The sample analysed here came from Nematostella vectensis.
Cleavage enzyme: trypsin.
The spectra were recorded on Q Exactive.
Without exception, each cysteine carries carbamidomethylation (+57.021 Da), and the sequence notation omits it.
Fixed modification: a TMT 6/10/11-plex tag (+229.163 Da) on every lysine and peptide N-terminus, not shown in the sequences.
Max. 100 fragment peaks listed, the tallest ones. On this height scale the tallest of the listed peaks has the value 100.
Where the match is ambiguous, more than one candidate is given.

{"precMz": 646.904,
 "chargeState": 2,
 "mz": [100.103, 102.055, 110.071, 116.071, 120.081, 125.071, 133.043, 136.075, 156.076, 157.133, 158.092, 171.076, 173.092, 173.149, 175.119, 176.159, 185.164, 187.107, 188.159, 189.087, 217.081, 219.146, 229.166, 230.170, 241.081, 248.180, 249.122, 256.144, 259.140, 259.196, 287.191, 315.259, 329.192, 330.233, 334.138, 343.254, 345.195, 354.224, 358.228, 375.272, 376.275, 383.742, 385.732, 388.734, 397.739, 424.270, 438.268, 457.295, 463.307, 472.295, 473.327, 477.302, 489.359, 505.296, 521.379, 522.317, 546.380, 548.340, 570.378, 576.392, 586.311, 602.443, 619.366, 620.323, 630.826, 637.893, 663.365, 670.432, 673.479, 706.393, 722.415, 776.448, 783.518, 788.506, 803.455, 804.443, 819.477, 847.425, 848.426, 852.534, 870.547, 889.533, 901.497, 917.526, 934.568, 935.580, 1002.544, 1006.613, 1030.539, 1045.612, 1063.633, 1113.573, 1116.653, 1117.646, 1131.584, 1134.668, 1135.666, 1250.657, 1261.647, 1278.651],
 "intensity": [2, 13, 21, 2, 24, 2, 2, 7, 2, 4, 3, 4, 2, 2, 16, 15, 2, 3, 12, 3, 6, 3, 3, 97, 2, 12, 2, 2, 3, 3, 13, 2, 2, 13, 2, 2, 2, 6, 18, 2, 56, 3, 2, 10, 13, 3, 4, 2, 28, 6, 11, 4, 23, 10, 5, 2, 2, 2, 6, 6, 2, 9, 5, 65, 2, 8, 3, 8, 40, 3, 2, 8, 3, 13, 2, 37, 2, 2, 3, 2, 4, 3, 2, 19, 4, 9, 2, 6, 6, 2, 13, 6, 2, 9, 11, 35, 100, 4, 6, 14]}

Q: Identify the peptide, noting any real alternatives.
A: GAFDALLK - 99%

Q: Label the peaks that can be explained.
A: {"intact tag": 230.170, "b4+": 620.323, "y1+": 376.275, "y4+": 673.479, "b6+": 804.443, "Imm-F": 120.081, "y2+": 489.359, "b7+": 917.526, "b2+": 358.228, "a2+": 330.233, "b1+": 287.191, "y5+": 788.506, "b3+": 505.296, "y6+": 935.580, "y3+": 602.443, "a6+": 776.448, "precursor-H2O++": 637.893, "y7+": 1006.613, "a3+": 477.302, "a1+": 259.196, "a7+": 889.533, "internal-AFD": 334.138}

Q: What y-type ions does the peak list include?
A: y1, y2, y3, y4, y5, y6 and y7.

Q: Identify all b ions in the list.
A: b1, b2, b3, b4, b6 and b7.